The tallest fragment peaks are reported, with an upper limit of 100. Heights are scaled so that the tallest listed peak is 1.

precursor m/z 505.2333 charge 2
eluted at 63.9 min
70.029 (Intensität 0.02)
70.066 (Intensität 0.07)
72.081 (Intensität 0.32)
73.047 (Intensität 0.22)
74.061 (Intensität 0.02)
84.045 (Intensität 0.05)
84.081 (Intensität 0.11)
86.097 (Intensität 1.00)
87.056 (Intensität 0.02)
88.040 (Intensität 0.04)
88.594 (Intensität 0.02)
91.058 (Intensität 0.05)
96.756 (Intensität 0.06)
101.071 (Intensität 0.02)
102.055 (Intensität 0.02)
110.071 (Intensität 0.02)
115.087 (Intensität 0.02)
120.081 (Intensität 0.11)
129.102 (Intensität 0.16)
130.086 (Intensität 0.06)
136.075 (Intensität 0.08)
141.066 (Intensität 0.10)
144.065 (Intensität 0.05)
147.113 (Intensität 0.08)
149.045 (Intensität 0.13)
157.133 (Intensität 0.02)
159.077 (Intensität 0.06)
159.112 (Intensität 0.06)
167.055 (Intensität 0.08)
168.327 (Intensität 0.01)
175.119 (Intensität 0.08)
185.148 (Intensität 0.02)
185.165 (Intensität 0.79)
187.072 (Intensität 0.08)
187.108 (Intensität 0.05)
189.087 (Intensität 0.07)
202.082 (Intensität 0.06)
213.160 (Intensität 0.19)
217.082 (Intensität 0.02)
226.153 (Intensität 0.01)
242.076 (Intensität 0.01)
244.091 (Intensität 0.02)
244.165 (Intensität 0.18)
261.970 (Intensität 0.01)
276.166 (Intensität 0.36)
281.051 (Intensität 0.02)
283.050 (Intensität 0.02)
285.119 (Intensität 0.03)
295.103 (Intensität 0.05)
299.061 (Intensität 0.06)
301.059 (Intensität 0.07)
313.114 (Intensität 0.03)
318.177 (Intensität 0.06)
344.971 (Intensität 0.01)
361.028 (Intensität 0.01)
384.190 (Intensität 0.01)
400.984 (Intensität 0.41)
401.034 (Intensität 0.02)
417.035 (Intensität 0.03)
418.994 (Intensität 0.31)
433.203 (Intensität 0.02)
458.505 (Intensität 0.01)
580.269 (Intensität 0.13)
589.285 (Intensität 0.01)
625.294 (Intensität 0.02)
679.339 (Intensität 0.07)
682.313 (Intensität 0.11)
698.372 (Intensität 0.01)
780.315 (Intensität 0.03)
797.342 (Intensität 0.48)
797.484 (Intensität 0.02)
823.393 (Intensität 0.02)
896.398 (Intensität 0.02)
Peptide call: ADGSVFDNGK (near certain)
Error: +0.8 ppm | Matched intensity: 20% | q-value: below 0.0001 | From protein: DUF4440 domain-containing protein (TRIADDRAFT_63889, B3RW04) | Order taken from the database: A1-D2, N8-G9
What each peak is: 147.113: y1; 318.177: y3; 433.203: y4; 580.269: y5; 679.339: y6; 823.393: y8; 187.072: b2; 244.091: b3; 129.102: y1-H2O; 130.086: y1-NH3; 187.108: y2-NH3; 313.114: b4-H2O; 159.077: a2; 72.081: imm(V); 84.081: imm(K-NH3); 87.056: imm(N); 88.040: imm(D); 120.081: imm(F)

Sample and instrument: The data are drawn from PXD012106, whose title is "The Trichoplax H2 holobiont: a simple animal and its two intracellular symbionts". Taxonomy: Trichoplax sp. H2. Sample conditions: material: whole animals. Digestion was done with trypsin. Acquisition details: instrument Q Exactive, fragmentation HCD.